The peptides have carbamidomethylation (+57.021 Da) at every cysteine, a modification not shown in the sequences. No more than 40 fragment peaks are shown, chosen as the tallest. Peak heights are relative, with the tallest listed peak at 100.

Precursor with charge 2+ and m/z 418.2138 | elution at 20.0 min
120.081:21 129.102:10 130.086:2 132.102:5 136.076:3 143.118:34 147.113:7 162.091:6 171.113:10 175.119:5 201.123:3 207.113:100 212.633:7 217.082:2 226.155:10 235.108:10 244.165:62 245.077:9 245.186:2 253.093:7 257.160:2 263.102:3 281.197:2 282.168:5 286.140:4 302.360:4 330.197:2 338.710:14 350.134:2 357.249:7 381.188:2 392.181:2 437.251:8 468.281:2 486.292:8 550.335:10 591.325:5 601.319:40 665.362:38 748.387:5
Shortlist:
#1 SFDELPK: 99%
Elemental formula: C38H58N8O13
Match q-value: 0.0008
Protein: Small ribosomal subunit protein uS5 (rpsE, Q5ZYM6)
Residues: 2-8
Species: Legionella pneumophila
Labelled peaks: y1 147.113; y2 244.165; y3 357.249; y4 486.292; y5 601.319; y6 748.387; b2 235.108; b3 350.134; y1-H2O 129.102; y1-NH3 130.086; y2-H2O 226.155; y4-H2O 468.281; a2 207.113; DE-CO internal 217.082; DE internal 245.077; FD internal 263.102; Imm-F 120.081

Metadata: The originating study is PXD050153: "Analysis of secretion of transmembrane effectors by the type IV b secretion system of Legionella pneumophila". Organism(s): Legionella pneumophila. Protein digestion was performed with trypsin. Acquisition: HCD on Q Exactive.